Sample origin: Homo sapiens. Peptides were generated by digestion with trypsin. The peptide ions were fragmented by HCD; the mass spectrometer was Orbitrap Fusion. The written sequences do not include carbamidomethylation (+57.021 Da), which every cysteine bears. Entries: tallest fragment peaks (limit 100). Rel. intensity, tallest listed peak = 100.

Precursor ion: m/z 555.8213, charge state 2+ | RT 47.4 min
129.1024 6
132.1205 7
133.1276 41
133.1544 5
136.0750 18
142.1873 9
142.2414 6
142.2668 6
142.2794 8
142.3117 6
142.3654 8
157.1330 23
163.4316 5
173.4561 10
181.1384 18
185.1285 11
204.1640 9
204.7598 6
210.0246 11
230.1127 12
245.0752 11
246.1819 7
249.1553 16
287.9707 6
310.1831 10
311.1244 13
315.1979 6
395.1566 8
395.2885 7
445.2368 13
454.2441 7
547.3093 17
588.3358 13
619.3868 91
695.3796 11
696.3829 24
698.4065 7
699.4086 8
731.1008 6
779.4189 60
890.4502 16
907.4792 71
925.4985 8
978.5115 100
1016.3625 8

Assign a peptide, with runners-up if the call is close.
K(+4.03)AQCPIVER(+6.02)
Est. probability: 0.99

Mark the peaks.
181.1384	y1
204.1640	b2
310.1831	y2
315.1979	b3-NH3
445.2368	y7-H2O^2+
454.2441	y7^2+
547.3093	prec-NH3^2+
619.3868	y5
779.4189	y6
890.4502	y7-NH3
907.4792	y7
978.5115	y8